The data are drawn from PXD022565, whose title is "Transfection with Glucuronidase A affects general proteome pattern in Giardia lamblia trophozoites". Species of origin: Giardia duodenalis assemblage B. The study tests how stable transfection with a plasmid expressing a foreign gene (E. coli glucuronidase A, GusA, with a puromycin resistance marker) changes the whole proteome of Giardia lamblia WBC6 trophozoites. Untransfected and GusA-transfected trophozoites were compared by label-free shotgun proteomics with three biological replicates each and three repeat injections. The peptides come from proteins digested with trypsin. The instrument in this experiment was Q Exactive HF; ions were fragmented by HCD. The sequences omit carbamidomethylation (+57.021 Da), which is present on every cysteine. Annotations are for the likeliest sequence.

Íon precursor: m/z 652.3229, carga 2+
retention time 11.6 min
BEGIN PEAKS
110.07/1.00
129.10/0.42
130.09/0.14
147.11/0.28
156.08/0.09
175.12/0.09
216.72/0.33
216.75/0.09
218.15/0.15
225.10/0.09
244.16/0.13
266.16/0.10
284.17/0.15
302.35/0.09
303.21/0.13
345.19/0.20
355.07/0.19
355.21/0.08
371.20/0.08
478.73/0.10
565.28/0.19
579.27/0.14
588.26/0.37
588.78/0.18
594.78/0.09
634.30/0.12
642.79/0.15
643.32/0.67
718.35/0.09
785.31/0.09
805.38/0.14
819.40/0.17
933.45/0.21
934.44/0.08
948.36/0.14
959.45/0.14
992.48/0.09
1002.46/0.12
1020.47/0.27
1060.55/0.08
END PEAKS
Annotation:
| m/z | ion |
|---|---|
| 110.07 | Imm-H |
| 129.10 | y1-H2O |
| 130.09 | y1-NH3 |
| 147.11 | y1 |
| 225.10 | internal SH |
| 266.16 | y2-H2O |
| 284.17 | y2 |
| 345.19 | b3 |
| 355.21 | internal TRP |
| 371.20 | y3 |
| 579.27 | b10(2+) |
| 643.32 | precursor-H2O(2+) |
| 805.38 | b7 |
| 933.45 | b8 |
| 959.45 | y8 |
| 992.48 | a9 |
| 1002.46 | b9-H2O |
| 1020.47 | b9 |
Best candidate: STRPYAEQSHK (confidence 0.99)
Intensity explained: 58% | Bonds covered: 5 of 10 | Measured neutral mass: 1302.631 Da | Stretches of unproven order: S1-R3, P4-E7